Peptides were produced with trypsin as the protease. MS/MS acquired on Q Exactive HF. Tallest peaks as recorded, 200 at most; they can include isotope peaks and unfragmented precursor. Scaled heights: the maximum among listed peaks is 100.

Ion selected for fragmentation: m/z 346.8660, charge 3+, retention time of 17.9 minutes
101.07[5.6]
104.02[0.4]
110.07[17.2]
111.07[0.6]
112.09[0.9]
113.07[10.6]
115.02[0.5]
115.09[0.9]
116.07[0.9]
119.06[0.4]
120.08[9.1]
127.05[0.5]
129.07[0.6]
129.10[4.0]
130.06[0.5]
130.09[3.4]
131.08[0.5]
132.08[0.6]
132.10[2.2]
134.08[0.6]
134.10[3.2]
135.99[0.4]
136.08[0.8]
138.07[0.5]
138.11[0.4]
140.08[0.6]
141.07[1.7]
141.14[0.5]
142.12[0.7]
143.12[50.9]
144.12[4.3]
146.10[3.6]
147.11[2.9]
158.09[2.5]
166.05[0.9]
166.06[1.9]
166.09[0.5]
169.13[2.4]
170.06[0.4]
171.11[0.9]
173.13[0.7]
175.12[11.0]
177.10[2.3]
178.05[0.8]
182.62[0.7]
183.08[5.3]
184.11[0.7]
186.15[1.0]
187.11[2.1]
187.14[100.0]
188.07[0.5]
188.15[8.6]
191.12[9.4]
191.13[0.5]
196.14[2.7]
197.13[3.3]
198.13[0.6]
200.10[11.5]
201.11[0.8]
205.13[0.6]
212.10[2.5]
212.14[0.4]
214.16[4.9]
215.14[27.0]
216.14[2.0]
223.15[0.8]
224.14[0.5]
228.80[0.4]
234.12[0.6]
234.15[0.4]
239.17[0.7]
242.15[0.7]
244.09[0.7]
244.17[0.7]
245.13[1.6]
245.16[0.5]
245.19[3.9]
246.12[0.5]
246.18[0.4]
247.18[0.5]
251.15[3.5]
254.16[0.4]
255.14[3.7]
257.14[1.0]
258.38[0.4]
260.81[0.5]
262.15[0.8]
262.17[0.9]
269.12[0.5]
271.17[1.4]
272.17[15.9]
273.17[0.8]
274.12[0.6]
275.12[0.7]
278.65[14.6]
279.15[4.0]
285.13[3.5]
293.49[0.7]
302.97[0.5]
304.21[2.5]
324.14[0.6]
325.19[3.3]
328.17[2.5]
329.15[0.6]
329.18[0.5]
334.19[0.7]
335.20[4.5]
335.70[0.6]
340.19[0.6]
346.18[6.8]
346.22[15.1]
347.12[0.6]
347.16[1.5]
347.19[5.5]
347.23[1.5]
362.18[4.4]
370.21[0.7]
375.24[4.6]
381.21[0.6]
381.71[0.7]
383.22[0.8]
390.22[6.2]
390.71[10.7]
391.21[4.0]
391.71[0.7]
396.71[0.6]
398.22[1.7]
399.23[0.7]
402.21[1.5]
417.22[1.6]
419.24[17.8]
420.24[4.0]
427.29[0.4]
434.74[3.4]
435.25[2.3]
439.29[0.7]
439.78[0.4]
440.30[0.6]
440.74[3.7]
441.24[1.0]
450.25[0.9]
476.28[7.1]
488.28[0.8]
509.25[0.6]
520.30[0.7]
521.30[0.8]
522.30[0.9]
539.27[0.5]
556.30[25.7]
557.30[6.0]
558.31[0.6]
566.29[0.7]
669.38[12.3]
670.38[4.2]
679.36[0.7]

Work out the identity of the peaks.
175.12: y1
272.17: y2
419.24: y3
556.30: y4
278.65: y4++
669.38: y5
335.20: y5++
434.74: y7++
171.11: b1
242.15: b2
370.21: b3
158.09: y1-NH3
254.16: y2-H2O
255.14: y2-NH3
402.21: y3-NH3
539.27: y4-NH3
390.71: y6-NH3++
224.14: b2-H2O
143.12: a1
214.16: a2
200.10: internal AQ
223.15: internal IH-CO
251.15: internal IH
257.14: internal HF-CO
285.13: internal HF
398.22: internal IHF
450.25: internal AQIH
101.07: imm(Q)
110.07: imm(H)
112.09: imm(R-NH3)
120.08: imm(F)
111.07: imm(H) iso1
144.12: a1 iso1
201.11: internal AQ iso1
273.17: y2 iso1
279.15: y4++ iso1
335.70: y5++ iso1
391.21: y6-NH3++ iso1
391.71: y6-NH3++ iso2
399.23: internal IHF iso1
420.24: y3 iso1
435.25: y7++ iso1
557.30: y4 iso1
558.31: y4 iso2
670.38: y5 iso1

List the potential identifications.
1. [+57.0215]-LAQIHFPR [high, 90%]

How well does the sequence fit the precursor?
The calculated value is m/z 346.8663, and the resulting error is -0.8 ppm.

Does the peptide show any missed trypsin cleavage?
No site was missed.

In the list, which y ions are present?
y1, y2, y3, y4, y5 and y7.